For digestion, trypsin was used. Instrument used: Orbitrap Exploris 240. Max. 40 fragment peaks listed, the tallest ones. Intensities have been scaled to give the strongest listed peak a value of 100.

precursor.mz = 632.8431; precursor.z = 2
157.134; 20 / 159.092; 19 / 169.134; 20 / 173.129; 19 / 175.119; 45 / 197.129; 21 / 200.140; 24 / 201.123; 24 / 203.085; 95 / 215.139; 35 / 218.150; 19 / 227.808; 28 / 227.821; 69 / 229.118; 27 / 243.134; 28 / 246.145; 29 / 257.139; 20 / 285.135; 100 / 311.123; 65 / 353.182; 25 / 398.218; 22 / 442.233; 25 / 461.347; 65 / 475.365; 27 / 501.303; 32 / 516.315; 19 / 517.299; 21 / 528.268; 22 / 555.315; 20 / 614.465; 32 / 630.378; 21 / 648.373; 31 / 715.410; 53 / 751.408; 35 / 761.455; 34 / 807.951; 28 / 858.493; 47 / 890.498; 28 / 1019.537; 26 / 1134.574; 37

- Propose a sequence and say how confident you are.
  SKLTAFIEENI
How sure: confident

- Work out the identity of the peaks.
  229.12	y2-NH3
246.15	y2
501.30	b5
648.37	b6
761.46	b7
890.50	b8
1019.54	b9